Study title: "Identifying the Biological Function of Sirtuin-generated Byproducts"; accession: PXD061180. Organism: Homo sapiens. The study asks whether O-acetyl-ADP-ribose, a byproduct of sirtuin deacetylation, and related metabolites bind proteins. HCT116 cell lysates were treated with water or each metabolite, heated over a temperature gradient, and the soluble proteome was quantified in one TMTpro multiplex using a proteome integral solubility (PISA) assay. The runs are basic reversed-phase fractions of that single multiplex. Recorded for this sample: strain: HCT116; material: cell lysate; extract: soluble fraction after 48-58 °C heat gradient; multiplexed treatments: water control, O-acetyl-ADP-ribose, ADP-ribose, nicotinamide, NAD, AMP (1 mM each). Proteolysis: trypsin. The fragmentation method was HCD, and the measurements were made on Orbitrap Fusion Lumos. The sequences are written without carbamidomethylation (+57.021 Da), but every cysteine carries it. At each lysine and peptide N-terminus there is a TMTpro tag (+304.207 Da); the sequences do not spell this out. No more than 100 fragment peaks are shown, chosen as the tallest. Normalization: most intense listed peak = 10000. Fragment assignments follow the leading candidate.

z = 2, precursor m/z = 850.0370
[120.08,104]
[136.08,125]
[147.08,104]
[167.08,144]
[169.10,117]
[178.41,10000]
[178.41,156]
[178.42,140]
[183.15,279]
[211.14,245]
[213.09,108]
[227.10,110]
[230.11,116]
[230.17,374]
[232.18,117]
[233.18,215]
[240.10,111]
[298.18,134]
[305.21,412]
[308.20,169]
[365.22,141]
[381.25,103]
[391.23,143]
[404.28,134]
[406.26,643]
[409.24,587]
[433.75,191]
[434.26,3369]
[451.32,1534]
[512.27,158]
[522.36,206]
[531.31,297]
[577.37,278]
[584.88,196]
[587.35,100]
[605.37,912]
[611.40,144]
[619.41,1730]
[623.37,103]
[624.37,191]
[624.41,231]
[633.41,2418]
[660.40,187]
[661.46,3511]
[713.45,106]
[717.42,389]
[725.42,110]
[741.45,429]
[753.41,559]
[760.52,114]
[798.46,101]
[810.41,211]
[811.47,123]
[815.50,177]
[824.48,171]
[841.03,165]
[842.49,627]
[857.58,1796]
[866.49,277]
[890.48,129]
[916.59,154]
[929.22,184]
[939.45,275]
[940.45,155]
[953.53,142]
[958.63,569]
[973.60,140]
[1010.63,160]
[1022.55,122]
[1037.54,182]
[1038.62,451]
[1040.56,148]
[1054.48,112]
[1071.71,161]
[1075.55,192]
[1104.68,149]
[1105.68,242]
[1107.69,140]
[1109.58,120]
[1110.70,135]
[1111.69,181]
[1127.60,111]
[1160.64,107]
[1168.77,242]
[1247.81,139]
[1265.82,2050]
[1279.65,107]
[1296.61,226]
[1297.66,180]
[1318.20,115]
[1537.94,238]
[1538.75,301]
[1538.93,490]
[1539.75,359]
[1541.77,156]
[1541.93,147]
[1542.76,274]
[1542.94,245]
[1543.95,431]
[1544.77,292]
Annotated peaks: y1 at 451.32; y3 at 661.46; y4 at 760.52; y5 at 857.58; y6 at 958.63; y7 at 1071.71; y8 at 1168.77; y8(2+) at 584.88; y9 at 1265.82; y9(2+) at 633.41; b1 at 434.26; b2 at 531.31; b4 at 741.45; b5 at 842.49; b7 at 1038.62; y9-H2O at 1247.81; y9-H2O(2+) at 624.41; b5-H2O at 824.48; a1 at 406.26; a4 at 713.45; a7 at 1010.63; precursor-H2O(2+) at 841.03; int(PL-CO) at 183.15; int(PL) at 211.14; int(TPV) at 298.18; int(PPL) at 308.20; int(PPLT) at 409.24; int(PPLTPV) at 605.37; tag ion at 305.21
Candidates, best first:
* EPPLTPVPLK - very high
Mods: only the fixed ones | Molecular formula: C68[13C]14H137N13[15N]4O20 | Calculated mass: 1698.0577 Da | Intensity explained: 47% | Backbone bonds with an ion: 8 of 9 | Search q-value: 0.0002 | Organism: Homo sapiens | Residues whose order the peaks leave open: P8-L9